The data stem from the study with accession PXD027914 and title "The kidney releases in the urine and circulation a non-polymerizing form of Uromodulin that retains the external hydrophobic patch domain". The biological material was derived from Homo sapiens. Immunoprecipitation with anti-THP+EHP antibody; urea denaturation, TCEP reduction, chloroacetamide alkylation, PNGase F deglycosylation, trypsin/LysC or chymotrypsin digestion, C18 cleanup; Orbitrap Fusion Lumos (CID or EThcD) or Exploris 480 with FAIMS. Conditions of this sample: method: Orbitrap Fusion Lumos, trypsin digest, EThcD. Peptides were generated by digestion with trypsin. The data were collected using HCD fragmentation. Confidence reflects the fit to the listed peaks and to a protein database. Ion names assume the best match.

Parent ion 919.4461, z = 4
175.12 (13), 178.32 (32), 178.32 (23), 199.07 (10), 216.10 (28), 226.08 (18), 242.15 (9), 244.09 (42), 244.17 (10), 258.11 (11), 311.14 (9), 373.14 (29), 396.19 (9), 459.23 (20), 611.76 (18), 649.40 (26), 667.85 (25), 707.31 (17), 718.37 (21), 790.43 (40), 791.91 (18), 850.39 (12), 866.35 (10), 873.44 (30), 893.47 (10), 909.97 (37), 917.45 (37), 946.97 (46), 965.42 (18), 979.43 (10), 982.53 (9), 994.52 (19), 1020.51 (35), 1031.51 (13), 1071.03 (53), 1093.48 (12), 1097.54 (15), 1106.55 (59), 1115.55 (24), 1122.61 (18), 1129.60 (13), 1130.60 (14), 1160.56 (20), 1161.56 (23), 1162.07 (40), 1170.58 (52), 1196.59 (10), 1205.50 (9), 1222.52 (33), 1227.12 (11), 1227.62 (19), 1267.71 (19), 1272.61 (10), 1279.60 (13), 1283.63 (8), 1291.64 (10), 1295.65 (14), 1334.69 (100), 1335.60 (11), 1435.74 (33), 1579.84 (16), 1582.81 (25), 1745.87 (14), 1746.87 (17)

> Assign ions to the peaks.
y11 = 1334.69, y18++ = 1106.55, y17++ = 1071.03, y19++ = 1170.58, y15++ = 946.97, b2 = 244.09, y19-NH3++ = 1162.07, y16++ = 1020.51, b10 = 1222.52, y12 = 1435.74, y14++ = 873.44, b3 = 373.14, a2 = 216.10, y5 = 649.40, y13 = 1582.81, y11++ = 667.85, y12++ = 718.37, y8 = 994.52, y20++ isotope = 1227.62, y9 = 1122.61, b10++ = 611.76, b8 = 965.42, y13++ = 791.91, b2-H2O = 226.08, y14 isotope = 1746.87, y18-H2O++ = 1097.54, y14 = 1745.87, y1 = 175.12, b9 = 1093.48, b11 = 1335.60, y20++ = 1227.12, QE internal = 258.11, y7 = 893.47, b7 = 866.35, y21++ = 1291.64, TFF internal = 396.19, IQ internal = 242.15, FY internal = 311.14, b10-NH3 = 1205.50

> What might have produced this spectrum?
NEEYN(+0.98)KSVQEIQATFFYFTPN(+0.98)KTEDTIFLR
Match confidence: probable